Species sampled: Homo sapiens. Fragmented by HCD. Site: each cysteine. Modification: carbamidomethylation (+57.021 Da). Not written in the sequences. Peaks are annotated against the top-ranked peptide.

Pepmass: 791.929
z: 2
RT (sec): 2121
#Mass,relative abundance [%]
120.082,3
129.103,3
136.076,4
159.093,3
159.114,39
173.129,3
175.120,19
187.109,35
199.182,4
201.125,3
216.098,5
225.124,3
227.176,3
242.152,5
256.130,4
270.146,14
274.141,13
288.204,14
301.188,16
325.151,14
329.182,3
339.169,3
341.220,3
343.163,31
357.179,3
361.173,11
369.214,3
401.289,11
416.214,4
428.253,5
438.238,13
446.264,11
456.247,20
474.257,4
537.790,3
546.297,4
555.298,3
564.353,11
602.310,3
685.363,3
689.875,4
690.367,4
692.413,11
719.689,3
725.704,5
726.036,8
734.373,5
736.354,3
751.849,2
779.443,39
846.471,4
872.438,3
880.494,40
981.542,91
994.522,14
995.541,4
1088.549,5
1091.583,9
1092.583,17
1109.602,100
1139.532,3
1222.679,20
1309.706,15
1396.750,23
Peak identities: y1 at 175.120, y2 at 288.204, y3 at 401.289, y4 at 564.353, y5 at 692.413, y6 at 779.443, y7 at 880.494, y8 at 981.542, y9 at 1109.602, y9^2 at 555.298, y10 at 1222.679, y11 at 1309.706, y12 at 1396.750, b2 at 187.109, b3 at 274.141, b4 at 361.173, b5 at 474.257, y9-H2O at 1091.583, y9-NH3 at 1092.583, y9-H2O^2 at 546.297, y12-H2O^2 at 689.875, y12-NH3^2 at 690.367, b3-H2O at 256.130, b4-H2O at 343.163, b5-H2O at 456.247, a2 at 159.114, a5 at 446.264, SL-CO internal at 173.129, LI-CO internal at 199.182, SL internal at 201.125, SQ internal at 216.098, LI internal at 227.176, LQ internal at 242.152, SLQ internal at 329.182, SSLQ internal at 416.214, imm. Y at 136.076
Interpretation: SVSSLQTTSQYLIR
ID confidence: almost certain, 99%
Next best: none
PTMs: none
Molecular formula: C68H115N19O24
Calculated monoisotopic mass: 1581.8362 Da
Intensity explained: 81%
Backbone bonds with an ion: 12 of 13
Taxon: Homo sapiens
Neutral mass: 1581.843 Da